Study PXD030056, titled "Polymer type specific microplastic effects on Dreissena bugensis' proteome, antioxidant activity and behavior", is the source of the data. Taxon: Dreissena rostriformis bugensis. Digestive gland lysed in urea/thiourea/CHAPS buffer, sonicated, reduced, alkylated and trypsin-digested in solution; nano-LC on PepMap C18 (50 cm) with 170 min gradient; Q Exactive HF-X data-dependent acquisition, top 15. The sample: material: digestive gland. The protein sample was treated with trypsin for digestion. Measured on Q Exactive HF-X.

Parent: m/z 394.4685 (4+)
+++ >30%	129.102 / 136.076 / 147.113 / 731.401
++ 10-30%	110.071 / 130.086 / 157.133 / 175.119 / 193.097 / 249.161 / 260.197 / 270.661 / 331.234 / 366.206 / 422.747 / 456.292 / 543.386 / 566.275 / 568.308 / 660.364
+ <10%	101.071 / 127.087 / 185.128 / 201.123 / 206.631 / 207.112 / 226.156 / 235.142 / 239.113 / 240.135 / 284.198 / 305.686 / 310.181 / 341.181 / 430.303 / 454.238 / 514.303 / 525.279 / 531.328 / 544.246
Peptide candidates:
#1 PKDVGAYLAEQQKK (almost certain)
Mods: none
Formula: C70H115N19O22
Mass error: -1.0 ppm
Matched intensity: 61%
Bonds covered: 8 of 13
From protein: 26S proteasome non-ATPase regulatory subunit 13 (DPMN_040898, A0A9D4CXK3)
Protein positions: 2-15
Precursor neutral mass: 1573.845 Da
Order not fixed by the main ion series: P1-K2, V4-A6, Q11-K13
Peak assignments: 101.071 imm Q | 129.102 y1-H2O | 130.086 y1-NH3 | 136.076 imm Y | 147.113 y1 | 157.133 int. LA-CO | 185.128 int. LA | 226.156 b2 | 240.135 b5-H2O++ | 341.181 b3 | 366.206 y6++ | 422.747 y7++ | 514.303 y4-NH3 | 531.328 y4 | 568.308 b6 | 660.364 y5 | 731.401 y6
Another precursor seems to contribute: SKTHAILVALK, charge 3, m/z 394.25; its peaks: 260.197 y2 | 331.234 y3 | 430.303 y4 | 454.238 b4 | 525.279 b5 | 543.386 y5